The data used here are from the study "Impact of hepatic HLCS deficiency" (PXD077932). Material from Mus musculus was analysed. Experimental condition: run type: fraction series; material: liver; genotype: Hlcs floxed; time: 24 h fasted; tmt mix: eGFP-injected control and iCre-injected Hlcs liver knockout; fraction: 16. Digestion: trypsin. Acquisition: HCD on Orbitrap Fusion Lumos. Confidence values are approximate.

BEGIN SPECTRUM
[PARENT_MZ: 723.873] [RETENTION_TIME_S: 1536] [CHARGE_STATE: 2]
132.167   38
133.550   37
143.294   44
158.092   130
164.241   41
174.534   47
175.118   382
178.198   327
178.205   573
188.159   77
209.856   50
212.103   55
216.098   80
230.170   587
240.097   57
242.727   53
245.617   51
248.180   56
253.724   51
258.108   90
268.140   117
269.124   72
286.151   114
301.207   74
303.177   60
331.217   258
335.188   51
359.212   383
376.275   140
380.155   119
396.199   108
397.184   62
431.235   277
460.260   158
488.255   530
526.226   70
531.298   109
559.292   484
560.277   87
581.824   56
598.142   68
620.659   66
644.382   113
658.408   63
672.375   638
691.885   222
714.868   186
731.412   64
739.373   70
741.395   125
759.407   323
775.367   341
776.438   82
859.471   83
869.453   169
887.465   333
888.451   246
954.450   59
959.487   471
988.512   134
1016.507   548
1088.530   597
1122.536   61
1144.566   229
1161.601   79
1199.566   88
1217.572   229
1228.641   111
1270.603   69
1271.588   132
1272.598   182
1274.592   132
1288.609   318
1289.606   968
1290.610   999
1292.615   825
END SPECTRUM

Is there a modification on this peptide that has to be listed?
Yes, it carries a TMT 6/10/11-plex tag on the N-terminus.

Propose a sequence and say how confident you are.
[+229.1629]-EEALSQEQQR
How sure: 0.99

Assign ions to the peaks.
175.118,y(1) +R
303.177,y(2) +Q
431.235,y(3) +Q
560.277,y(4) +E
775.367,y(6) +SQ
888.451,y(7) +L
959.487,y(8) +A
1088.530,y(9) +E
359.212,b(1) +[+229.1629]-E
488.255,b(2) +E
559.292,b(3) +A
672.375,b(4) +L
759.407,b(5) +S
887.465,b(6) +Q
1016.507,b(7) +E
1144.566,b(8) +Q
158.092,y(1)-NH3
286.151,y(2)-NH3
741.395,b(5)-H2O
869.453,b(6)-H2O
331.217,a(1)
460.260,a(2)
531.298,a(3)
644.382,a(4)
731.412,a(5)
859.471,a(6)
988.512,a(7)
714.868,prec-H2O++
216.098,int SQ
240.097,int QE-H2O
258.108,int QE
230.170,intact tag